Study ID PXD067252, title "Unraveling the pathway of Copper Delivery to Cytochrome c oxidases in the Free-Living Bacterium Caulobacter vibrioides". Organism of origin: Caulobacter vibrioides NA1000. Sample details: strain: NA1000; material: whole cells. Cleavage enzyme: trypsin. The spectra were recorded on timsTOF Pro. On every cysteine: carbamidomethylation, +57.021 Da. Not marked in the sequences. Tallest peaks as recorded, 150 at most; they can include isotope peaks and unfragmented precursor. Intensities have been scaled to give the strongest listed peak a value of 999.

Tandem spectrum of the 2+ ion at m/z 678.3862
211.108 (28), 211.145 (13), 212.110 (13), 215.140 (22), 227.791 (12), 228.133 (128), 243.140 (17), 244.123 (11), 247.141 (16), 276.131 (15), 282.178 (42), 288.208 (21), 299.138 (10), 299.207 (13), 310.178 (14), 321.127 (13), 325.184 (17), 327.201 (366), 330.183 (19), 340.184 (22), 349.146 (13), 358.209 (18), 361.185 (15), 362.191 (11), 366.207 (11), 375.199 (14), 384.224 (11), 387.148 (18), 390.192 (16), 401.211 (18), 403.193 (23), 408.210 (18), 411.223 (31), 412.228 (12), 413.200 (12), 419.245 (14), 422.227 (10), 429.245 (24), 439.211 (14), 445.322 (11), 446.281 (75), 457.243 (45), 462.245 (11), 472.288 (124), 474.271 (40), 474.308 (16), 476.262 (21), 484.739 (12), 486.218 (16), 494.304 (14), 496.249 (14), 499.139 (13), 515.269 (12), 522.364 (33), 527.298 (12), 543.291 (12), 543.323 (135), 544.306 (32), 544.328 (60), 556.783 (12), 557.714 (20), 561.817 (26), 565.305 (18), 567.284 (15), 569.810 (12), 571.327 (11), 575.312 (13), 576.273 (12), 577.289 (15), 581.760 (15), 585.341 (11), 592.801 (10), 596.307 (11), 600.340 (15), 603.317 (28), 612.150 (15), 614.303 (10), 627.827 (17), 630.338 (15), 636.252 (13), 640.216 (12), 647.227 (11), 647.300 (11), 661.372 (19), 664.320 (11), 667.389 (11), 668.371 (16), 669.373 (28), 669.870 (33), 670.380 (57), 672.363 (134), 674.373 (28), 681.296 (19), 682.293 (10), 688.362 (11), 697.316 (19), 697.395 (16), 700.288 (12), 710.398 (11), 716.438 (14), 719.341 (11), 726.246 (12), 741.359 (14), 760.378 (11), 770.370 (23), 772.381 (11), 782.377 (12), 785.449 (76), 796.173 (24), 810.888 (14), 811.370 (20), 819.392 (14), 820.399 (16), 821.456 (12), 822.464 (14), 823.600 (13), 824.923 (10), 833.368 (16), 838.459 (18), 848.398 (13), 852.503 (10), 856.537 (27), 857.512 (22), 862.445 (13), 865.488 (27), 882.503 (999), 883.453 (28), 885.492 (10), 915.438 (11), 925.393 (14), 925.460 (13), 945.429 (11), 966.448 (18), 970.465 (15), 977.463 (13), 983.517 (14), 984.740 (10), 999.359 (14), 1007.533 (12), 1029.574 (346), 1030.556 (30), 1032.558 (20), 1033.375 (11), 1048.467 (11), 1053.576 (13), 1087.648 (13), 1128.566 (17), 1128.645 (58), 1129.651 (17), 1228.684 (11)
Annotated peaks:
288.208	y2+ +LR
472.288	y4+ +PS
543.323	y5+ +A
672.363	y6+ +E
785.449	y7+ +I
882.503	y8+ +P
1029.574	y9+ +F
1128.645	y10+ +V
228.133	b2+ +LN
327.201	b3+ +V
474.271	b4+ +F
571.327	b5+ +P
358.209	y3-NH3+
384.224	y7-H2O++
865.488	y8-NH3+
211.108	b2-NH3+
310.178	b3-NH3+
457.243	b4-NH3+
667.389	b6-NH3+
299.207	a3+
669.373	prec-H2O++
669.870	prec-NH3++
211.145	internal PI
247.141	internal VF
340.184	internal PIE
361.185	internal NVF
411.223	internal PIEA
412.228	internal PIEA isotope
544.328	y5+ isotope
1129.651	y10+ isotope
Possible peptides:
  LNVFPIEAPSLR (99%)
Modified residues: none
Calculated mass: 1354.7609 Da
Explained intensity: 59%
Source protein: DNA-binding transcriptional regulator NtrC (tacA, A0A0H3CC96)
Species: Caulobacter vibrioides